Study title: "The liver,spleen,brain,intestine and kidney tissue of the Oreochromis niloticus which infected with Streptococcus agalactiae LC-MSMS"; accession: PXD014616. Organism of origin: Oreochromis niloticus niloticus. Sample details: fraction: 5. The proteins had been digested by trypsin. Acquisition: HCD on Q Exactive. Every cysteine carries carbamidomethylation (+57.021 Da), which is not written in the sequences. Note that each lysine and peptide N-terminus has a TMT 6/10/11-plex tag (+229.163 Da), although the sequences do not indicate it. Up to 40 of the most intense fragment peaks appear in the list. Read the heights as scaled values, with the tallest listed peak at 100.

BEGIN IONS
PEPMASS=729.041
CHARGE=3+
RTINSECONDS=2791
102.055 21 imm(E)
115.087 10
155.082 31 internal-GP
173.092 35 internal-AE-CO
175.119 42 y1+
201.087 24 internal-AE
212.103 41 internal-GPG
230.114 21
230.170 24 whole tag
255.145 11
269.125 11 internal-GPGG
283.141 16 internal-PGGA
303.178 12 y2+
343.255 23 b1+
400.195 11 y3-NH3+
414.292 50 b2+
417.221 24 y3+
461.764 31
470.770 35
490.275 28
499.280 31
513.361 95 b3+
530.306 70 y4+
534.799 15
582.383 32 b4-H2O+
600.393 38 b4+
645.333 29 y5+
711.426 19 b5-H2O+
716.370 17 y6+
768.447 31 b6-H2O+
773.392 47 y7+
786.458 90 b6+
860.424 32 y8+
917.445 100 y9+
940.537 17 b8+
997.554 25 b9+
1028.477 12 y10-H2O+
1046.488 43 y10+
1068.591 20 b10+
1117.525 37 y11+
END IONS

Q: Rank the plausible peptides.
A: LAVSEGPGGAAEGSGADLNQR, very strong